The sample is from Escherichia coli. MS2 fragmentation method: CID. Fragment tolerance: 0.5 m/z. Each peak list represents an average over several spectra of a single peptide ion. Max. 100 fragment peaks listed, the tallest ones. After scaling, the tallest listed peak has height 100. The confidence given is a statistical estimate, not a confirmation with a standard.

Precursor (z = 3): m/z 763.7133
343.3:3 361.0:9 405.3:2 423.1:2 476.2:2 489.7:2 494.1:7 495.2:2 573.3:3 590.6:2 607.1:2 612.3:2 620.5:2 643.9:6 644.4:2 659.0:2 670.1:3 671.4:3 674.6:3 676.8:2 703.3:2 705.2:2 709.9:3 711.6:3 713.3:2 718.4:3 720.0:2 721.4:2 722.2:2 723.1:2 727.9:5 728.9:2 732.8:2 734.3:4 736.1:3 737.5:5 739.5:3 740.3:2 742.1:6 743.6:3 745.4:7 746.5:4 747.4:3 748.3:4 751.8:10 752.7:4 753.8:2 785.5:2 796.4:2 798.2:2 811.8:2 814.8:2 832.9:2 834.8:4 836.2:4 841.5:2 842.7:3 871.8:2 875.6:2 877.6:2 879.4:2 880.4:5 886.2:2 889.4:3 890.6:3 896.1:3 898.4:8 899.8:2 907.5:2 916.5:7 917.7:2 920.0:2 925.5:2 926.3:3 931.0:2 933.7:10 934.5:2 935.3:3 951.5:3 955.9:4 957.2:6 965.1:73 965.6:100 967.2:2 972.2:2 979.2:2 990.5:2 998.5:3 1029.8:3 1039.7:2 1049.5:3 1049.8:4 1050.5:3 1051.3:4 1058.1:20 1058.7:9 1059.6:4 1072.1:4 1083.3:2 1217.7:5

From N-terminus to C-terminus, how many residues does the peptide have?
The peptide is 21 residues long.

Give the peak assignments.
361.0 (b4+), 494.1 (y4+), 495.2 (y4+ isotope), 607.1 (y5+), 734.3 (b7+), 880.4 (y7+), 898.4 (b17++), 933.7 (b18++), 951.5 (y8+), 965.1 (y17++), 972.2 (b9+), 1050.5 (y9+), 1058.1 (y19++)

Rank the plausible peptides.
SSGEPYITHPVAVAC(cam)ILAEM(ox)K
Probability: 99%

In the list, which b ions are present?
b4, b7, b9, b17 and b18.